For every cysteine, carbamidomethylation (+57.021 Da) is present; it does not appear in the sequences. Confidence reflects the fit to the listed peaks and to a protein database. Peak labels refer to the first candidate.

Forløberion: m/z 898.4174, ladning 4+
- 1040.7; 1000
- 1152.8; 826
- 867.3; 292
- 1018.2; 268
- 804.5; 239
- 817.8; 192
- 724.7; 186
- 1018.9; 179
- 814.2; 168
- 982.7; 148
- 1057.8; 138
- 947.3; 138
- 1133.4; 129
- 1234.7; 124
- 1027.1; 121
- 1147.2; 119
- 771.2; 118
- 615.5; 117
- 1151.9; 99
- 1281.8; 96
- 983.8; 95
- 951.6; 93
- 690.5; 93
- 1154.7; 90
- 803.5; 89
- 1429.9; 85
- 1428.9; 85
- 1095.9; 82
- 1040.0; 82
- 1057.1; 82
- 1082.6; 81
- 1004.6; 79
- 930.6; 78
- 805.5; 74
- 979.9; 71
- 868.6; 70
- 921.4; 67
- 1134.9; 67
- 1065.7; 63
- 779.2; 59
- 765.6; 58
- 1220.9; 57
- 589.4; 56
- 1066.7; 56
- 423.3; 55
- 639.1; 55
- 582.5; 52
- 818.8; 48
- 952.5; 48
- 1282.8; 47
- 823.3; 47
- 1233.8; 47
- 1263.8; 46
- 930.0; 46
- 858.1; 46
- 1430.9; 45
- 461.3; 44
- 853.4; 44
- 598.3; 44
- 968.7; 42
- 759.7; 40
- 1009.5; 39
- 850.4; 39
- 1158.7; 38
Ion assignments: 461.3 = y4, 589.4 = y5 +Q, 690.5 = y6 +T, 804.5 = y7 +N, 951.6 = y8 +F, 1065.7 = y9 +N, 1152.8 = y10 +S, 1281.8 = y11 +E, 1428.9 = y12 +F, 779.2 = y13++ +K, 979.9 = y17++, 1057.1 = y27+++, 423.3 = b4, 582.5 = b10++, 639.1 = b11++ +L, 724.7 = b13++ +GN, 817.8 = b14++ +W, 867.3 = b15++ +V, 947.3 = b16++ +C, 982.7 = b17++ +A, 1018.2 = b18++ +A, 771.2 = b20+++ +KF, 1429.9 = b13-H2O, 858.1 = b15-H2O++, 805.5 = y7 M+1, 952.5 = y8 M+1, 1282.8 = y11 M+1, 1430.9 = b13-H2O M+1
Likeliest peptide: HGLDNYRGYSLGNWVCAAKFESNFNTQATNR (confident)
Chemical formula: C156H228N48O49S
Calculated monoisotopic mass: 3589.6545 Da
Mass error: -3.9 ppm
Explained intensity: 49%
Bond coverage: 18 of 30
Measured neutral mass: 3589.640 Da
Order taken from the database: H1-D4, N5-S10, G12-N13, A28-R31

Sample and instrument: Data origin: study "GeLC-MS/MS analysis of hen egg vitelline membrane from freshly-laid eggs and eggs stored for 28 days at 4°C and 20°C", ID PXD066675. Species sampled: Gallus gallus. Sample conditions: strain: Lohmann Tradition laying hens; material: egg vitelline membrane; time: 28 days storage; treatment: storage at 20 °C. Enzyme: trypsin. Data acquired on LTQ Orbitrap Velos. The fragment scans are low resolution (about ±0.5 m/z).